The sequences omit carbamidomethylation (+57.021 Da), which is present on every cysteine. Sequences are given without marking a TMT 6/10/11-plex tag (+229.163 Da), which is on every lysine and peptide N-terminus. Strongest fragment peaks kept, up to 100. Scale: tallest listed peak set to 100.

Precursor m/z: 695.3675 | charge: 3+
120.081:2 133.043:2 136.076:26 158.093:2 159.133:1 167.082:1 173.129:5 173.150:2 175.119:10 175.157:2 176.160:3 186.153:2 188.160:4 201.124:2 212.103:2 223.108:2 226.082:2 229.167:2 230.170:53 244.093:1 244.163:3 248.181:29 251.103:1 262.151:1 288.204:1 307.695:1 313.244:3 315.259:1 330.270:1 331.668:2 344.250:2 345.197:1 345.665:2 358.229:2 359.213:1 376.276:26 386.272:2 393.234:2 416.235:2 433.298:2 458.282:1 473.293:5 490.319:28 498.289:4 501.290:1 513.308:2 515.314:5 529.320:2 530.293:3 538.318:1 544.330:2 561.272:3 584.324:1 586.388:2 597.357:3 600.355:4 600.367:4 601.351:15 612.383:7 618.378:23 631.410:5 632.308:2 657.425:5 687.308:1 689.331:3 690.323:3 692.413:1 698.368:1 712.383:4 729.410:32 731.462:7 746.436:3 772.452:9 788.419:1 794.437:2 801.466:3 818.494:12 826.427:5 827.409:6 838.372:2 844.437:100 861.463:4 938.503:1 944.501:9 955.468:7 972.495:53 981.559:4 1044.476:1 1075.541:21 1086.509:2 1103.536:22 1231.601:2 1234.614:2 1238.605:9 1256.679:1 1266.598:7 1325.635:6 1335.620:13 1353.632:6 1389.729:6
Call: REVDDQMYSIQNK
Estimated probability: 0.99
Could also be: -
Modifications: only the fixed ones
Chemical formula: C83[13C]8H148N22[15N]2O29S
Matched intensity: 75%
Backbone bonds with an ion: 12 of 12
Neutral mass: 2083.081 Da
Termini: one end was not made by the enzyme
Annotated peaks: {"y1": 376.28, "y2": 490.32, "y3": 618.38, "y4": 731.46, "y5": 818.49, "y6": 981.56, "b1": 386.27, "b2": 515.31, "b3 2+": 307.70, "b4": 729.41, "b5": 844.44, "b6": 972.50, "b7": 1103.54, "b8": 1266.60, "b9": 1353.63, "y2-NH3": 473.29, "y3-H2O": 600.37, "y3-NH3": 601.35, "y5-NH3": 801.47, "b2-NH3": 498.29, "b3-NH3": 597.36, "b4-NH3": 712.38, "b5-H2O": 826.43, "b5-NH3": 827.41, "b6-NH3": 955.47, "b7-NH3": 1086.51, "b9-H2O": 1335.62, "a3": 586.39, "a6": 944.50, "a7": 1075.54, "a8": 1238.61, "a9": 1325.64, "int(SI-CO)": 173.13, "int(SI)": 201.12, "int(YS-CO)": 223.11, "int(DQ)": 244.09, "int(YS)": 251.10, "imm Y": 136.08, "cleaved tag": 230.17}

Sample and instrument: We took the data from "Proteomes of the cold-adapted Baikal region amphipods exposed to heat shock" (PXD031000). The sample: organism: Eulimnogammarus cyaneus; material: whole body; mixed conditions: heat shock (24.6 °C, 24 h), control 6 °C before and after exposition, pooled reference. The peptides come from proteins digested with trypsin. The peptides were measured on Q Exactive. Fragment peaks have been charge-reduced to 1+ wherever their charge could be determined.